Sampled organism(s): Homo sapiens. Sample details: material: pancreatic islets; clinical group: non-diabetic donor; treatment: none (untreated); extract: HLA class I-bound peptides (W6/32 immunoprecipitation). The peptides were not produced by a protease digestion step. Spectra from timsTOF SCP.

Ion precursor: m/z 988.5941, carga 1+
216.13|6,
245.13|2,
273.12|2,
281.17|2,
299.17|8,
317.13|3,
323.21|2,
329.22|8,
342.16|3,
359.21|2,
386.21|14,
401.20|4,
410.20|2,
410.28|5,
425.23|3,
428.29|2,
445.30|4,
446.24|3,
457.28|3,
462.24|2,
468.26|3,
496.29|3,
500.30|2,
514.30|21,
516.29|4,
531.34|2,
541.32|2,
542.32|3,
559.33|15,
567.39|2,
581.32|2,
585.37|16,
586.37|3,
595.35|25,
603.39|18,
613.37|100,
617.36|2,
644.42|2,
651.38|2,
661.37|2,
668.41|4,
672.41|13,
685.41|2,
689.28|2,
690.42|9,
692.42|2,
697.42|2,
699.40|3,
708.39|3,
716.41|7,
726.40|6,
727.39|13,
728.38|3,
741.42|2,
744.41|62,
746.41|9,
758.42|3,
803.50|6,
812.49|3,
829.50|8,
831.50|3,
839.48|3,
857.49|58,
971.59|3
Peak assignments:
603.39,y(5)+
690.42,y(6)+
803.50,y(7)+
299.17,b(3)+
386.21,b(4)+
514.30,b(5)+
613.37,b(6)+
744.41,b(7)+
857.49,b(8)+
457.28,y(4)-H2O+
586.37,y(5)-NH3+
672.41,y(6)-H2O+
496.29,b(5)-H2O+
595.35,b(6)-H2O+
726.40,b(7)-H2O+
727.39,b(7)-NH3+
839.48,b(8)-H2O+
585.37,a(6)+
716.41,a(7)+
829.50,a(8)+
216.13,int(SK)
245.13,int(MI)
329.22,int(LSK)
359.21,int(KVM)
428.29,int(LSKV)
446.24,int(SKVM)
Candidate: GQLSKVMII 99%
Elemental formula: C44H81N11O12S
Precursor error: +8.2 ppm
Backbone bonds with an ion: 7 of 8
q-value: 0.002
Protein: Cystic fibrosis transmembrane conductance regulator (CFTR, P13569)
Position in protein: 1185-1193
Taxon: Homo sapiens
Order not shown by the fragments: G1-Q2